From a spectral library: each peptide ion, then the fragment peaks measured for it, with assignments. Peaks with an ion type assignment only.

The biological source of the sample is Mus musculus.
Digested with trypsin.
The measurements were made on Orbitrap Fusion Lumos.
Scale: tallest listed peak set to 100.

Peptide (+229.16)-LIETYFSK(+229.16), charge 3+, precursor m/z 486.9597
#1 [120.081, 91] Imm-F
#2 [136.076, 100] Imm-Y
#3 [207.113, 2] int FS-CO
#4 [230.171, 35] cleaved tag
#5 [235.108, 1] int FS
#6 [315.260, 15] a1
#7 [343.255, 42] b1
#8 [376.277, 31] y1
#9 [428.344, 6] a2
#10 [445.298, 2] y2-H2O
#11 [456.339, 33] b2
#12 [463.309, 87] y2
#13 [557.387, 9] a3
#14 [585.382, 60] b3
#15 [592.367, 3] y3-H2O
#16 [610.378, 36] y3
#17 [658.435, 11] a4
#18 [668.420, 27] b4-H2O
#19 [686.430, 39] b4
#20 [773.442, 4] y4
#21 [821.499, 7] a5
#22 [831.482, 3] b5-H2O
#23 [849.494, 5] b5
Match confidence: firm